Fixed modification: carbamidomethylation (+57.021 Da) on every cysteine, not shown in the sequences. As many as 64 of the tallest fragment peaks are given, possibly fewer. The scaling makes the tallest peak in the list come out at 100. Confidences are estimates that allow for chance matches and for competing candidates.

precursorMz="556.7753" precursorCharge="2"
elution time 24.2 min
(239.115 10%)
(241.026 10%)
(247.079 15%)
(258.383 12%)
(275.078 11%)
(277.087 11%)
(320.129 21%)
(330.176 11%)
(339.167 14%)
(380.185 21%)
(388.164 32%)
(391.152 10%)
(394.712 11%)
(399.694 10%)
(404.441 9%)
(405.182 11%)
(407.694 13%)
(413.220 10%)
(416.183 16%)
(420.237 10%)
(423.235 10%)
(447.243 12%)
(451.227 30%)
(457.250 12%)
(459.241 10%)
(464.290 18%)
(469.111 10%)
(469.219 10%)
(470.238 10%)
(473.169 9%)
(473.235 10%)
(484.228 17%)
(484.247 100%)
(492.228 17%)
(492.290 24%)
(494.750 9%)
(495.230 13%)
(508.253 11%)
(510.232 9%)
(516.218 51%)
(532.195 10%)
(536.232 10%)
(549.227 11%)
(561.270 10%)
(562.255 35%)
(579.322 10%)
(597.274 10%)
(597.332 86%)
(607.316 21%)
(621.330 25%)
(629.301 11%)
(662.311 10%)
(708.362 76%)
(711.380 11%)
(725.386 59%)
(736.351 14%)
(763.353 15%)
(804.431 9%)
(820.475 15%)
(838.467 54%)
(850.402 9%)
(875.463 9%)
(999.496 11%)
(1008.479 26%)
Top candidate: NCLQLHEAK (95%)
Mods: only the fixed ones
Calculated mass: 1111.5444 Da
Error: -7.5 ppm
Intensity explained: 45%
Cleavages seen: 4 of 8
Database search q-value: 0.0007
Neutral mass: 1111.536 Da
Peptide ends: one end was not made by the enzyme
Peak labels:
y4: 484.247
y5: 597.332
y6: 725.386
y7: 838.467
b2: 275.078
b3: 388.164
b4: 516.218
b5: 629.301
y5-H2O: 579.322
y6-NH3: 708.362
internal LHEA: 451.227
internal LQLH: 492.290

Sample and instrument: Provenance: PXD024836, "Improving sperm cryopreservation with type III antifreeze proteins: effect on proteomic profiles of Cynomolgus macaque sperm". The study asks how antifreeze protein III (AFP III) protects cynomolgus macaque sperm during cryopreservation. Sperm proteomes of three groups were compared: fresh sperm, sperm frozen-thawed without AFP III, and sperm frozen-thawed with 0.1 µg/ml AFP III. Sample details: organism: Macaca fascicularis; material: sperm. For digestion, trypsin was used. These spectra were measured on timsTOF Pro.